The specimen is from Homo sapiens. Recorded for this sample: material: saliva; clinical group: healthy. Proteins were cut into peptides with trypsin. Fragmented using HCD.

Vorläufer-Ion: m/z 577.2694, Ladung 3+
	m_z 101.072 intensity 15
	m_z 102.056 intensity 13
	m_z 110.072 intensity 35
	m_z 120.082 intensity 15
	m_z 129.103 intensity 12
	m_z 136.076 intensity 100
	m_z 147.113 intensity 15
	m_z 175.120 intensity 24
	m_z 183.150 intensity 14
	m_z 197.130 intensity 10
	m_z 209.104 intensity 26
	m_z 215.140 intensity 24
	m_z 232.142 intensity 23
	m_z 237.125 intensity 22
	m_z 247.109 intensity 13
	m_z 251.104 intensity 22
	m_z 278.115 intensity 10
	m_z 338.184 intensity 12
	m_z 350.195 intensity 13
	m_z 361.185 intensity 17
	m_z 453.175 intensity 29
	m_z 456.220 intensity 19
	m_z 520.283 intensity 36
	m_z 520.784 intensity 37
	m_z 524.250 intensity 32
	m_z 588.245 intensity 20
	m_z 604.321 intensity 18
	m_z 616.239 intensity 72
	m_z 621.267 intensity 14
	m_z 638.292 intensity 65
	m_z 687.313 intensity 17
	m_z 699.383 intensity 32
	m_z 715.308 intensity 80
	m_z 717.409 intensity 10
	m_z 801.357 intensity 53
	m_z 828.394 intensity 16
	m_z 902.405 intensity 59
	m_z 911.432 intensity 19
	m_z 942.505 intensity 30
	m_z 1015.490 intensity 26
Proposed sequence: HAQ[Deamidated]DYVLTYNYEGR (confidence 0.99)
From protein: Desmocollin-2 (DSC2, Q02487)
Order not shown by the fragments: H1-A2, Q3-D4
Interpreted peaks:
	m_z 101.072 intensity 15 annotation ?
	m_z 102.056 intensity 13 annotation imm E
	m_z 110.072 intensity 35 annotation imm H
	m_z 120.082 intensity 15 annotation ?
	m_z 129.103 intensity 12 annotation ?
	m_z 136.076 intensity 100 annotation imm Y
	m_z 147.113 intensity 15 annotation ?
	m_z 175.120 intensity 24 annotation y1
	m_z 183.150 intensity 14 annotation ?
	m_z 197.130 intensity 10 annotation int(LT-18)
	m_z 209.104 intensity 26 annotation b2
	m_z 215.140 intensity 24 annotation int(LT)
	m_z 232.142 intensity 23 annotation y2
	m_z 237.125 intensity 22 annotation ?
	m_z 247.109 intensity 13 annotation ?
	m_z 251.104 intensity 22 annotation ?
	m_z 278.115 intensity 10 annotation int(YN)
	m_z 338.184 intensity 12 annotation ?
	m_z 350.195 intensity 13 annotation ?
	m_z 361.185 intensity 17 annotation y3
	m_z 453.175 intensity 29 annotation b4
	m_z 456.220 intensity 19 annotation b8-18^2
	m_z 520.283 intensity 36 annotation ?
	m_z 520.784 intensity 37 annotation ?
	m_z 524.250 intensity 32 annotation y4
	m_z 588.245 intensity 20 annotation a5
	m_z 604.321 intensity 18 annotation ?
	m_z 616.239 intensity 72 annotation b5
	m_z 621.267 intensity 14 annotation y5-17
	m_z 638.292 intensity 65 annotation y5
	m_z 687.313 intensity 17 annotation a6
	m_z 699.383 intensity 32 annotation ?
	m_z 715.308 intensity 80 annotation b6
	m_z 717.409 intensity 10 annotation ?
	m_z 801.357 intensity 53 annotation y6
	m_z 828.394 intensity 16 annotation b7
	m_z 902.405 intensity 59 annotation y7
	m_z 911.432 intensity 19 annotation b8-18
	m_z 942.505 intensity 30 annotation ?
	m_z 1015.490 intensity 26 annotation y8